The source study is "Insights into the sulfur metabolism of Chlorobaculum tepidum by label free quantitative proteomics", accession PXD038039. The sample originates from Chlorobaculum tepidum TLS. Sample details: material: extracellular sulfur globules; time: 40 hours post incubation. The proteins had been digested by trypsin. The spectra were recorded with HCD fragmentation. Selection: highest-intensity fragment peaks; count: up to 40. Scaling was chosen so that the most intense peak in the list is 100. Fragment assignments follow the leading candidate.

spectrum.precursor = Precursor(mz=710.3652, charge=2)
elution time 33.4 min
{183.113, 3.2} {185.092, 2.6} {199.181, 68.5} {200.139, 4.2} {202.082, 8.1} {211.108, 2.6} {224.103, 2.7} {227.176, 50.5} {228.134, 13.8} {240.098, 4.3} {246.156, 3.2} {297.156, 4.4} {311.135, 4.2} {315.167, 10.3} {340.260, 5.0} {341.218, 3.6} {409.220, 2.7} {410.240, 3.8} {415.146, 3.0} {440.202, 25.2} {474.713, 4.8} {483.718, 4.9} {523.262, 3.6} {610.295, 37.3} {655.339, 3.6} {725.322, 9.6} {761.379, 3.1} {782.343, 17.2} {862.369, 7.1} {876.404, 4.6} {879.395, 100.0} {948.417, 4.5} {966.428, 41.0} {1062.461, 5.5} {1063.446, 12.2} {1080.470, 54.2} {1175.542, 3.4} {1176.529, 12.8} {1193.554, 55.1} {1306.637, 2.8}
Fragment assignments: 185.09 (internal-SP), 199.18 (a2), 200.14 (internal-LN-CO), 202.08 (internal-NS), 227.18 (b2), 228.13 (internal-LN), 246.16 (y2), 297.16 (internal-LNS-H2O), 315.17 (internal-LNS), 340.26 (b3), 341.22 (internal-ILN), 409.22 (y3), 440.20 (y8++), 474.71 (y9-H2O++), 483.72 (y9++), 523.26 (y4), 610.30 (y5), 725.32 (y6), 782.34 (y7), 862.37 (y8-NH3), 879.40 (y8), 948.42 (y9-H2O), 966.43 (y9), 1062.46 (y10-H2O), 1063.45 (y10-NH3), 1080.47 (y10), 1175.54 (y11-H2O), 1176.53 (y11-NH3), 1193.55 (y11), 1306.64 (y12)
Ranking:
1. IILNSPGDSNYAR [near certain]
Matched intensity: 94% | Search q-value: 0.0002 | Protein match: LPS-assembly protein LptD central domain-containing protein (CT0523, Q8KF09) | Stretches of unproven order: A12-R13